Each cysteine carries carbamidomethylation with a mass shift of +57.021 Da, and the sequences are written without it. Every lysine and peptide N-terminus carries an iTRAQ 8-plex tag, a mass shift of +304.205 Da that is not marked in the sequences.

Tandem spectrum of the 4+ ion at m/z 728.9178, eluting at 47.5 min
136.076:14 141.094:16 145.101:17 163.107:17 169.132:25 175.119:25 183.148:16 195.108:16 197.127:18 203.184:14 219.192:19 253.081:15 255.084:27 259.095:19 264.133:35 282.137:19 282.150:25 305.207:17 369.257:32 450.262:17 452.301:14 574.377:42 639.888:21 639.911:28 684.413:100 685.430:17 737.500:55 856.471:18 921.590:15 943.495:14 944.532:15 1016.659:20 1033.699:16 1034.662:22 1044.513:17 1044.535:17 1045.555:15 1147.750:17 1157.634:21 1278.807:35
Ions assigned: {"internal PV-CO": 169.132, "y1": 175.119, "internal PV": 197.127, "b1^2+": 369.257, "b3-H2O^2+": 452.301, "b5^2+": 574.377, "b6^2+": 639.911, "y5": 684.413, "b1": 737.500, "y7": 856.471, "b3": 921.590, "y8": 943.495, "b4-H2O": 1016.659, "b4": 1034.662, "y9": 1044.535, "b5": 1147.750, "y10": 1157.634, "b6": 1278.807}
Top hit: KPSLLMPPSPVITSGDWPLLR
Reliability: very high
Alternative assignments: none
Modified residues: only the fixed ones; Formula: C121[13C]14H222N32[15N]2O34S; Theoretical neutral mass: 2911.6819 Da; Bonds covered: 11 of 20; Measured neutral mass: 2911.642 Da; Order taken from the database: P2-S3, P7-V11, G15-D16, W17-L20

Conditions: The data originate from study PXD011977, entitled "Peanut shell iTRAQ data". This sample is of Arachis hypogaea origin. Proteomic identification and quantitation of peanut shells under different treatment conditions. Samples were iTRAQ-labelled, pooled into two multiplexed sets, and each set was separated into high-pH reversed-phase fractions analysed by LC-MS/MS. The sample: run type: fraction series; material: shell; extract: high-pH reversed-phase peptide fraction; itraq channels: mixed treatment conditions. The protein sample was treated with trypsin for digestion. Acquisition instrument: TripleTOF 5600.